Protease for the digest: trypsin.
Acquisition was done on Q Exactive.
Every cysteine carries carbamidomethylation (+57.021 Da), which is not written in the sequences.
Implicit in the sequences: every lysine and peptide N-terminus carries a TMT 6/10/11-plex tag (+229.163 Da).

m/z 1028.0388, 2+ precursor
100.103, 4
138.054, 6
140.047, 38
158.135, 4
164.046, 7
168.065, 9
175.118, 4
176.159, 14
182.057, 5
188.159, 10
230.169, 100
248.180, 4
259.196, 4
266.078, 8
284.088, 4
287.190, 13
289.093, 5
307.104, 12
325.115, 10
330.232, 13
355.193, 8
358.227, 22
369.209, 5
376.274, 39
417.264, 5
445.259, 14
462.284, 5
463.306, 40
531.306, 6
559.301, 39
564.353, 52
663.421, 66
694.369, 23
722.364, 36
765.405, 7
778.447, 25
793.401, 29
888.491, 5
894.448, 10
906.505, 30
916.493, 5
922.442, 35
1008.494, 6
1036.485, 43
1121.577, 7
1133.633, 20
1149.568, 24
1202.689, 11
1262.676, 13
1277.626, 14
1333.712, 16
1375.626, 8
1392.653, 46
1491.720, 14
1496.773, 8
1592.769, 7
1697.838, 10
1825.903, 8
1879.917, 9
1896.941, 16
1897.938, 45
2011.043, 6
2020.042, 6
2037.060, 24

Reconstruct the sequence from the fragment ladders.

The precursor's neutral mass is 2054.063 Da, given m/z 1028.0388 and charge 2+.

Start at 19.018 (water plus a proton) and follow the y series from the C-terminus:
y1 376.274: +357.256 = K(+229.16)
y2 463.306: +87.032 = S
y3 564.353: +101.047 = T
y4 663.421: +99.068 = V
y5 778.447: +115.026 = D
y6 906.505: +128.058 = Q
y8 1133.633: +227.128 = tentatively A + R, or L/I + N, or Q + V, order unknown
y9 1262.676: +129.043 = E
y10 1333.712: +71.036 = A
y11 1496.773: +163.061 = Y
y13 1697.838: +201.065 = tentatively N + S, order unknown
Last y ion to MH+: 357.23 = tentatively Q, or A + G, after taking off the terminal +229.16, order unknown

b ions: N-terminus first, starting mass one proton (1.007):
b1 287.190: +286.183 = G with the terminal +229.16
b2 358.227: +71.037 = A
b3 445.259: +87.032 = S
b4 559.301: +114.042 = N
b5 722.364: +163.063 = Y
b6 793.401: +71.037 = A
b7 922.442: +129.041 = E
b8 1036.485: +114.043 = N
b9 1149.568: +113.083 = L/I
b10 1277.626: +128.058 = Q
b11 1392.653: +115.027 = D
b12 1491.720: +99.067 = V
b13 1592.769: +101.049 = T
Last b -> MH+ - H2O (whole peptide): 444.29 = tentatively K(+229.16) + S, order unknown

The assignment is GASNYAENIQDVTSK, and calculation gives its mass as 2054.069 Da. These steps cannot tell L from I.

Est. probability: 99%
What each peak is:
230.169 → tag ion
259.196 → a1
287.190 → b1
330.232 → a2
358.227 → b2
376.274 → y1
417.264 → a3
445.259 → b3
463.306 → y2
531.306 → a4
559.301 → b4
564.353 → y3
663.421 → y4
694.369 → a5
722.364 → b5
765.405 → a6
778.447 → y5
793.401 → b6
888.491 → y6-H2O
894.448 → a7
906.505 → y6
922.442 → b7
1008.494 → a8
1036.485 → b8
1121.577 → a9
1133.633 → y8
1149.568 → b9
1262.676 → y9
1277.626 → b10
1333.712 → y10
1375.626 → b11-NH3
1392.653 → b11
1491.720 → b12
1496.773 → y11
1592.769 → b13
1697.838 → y13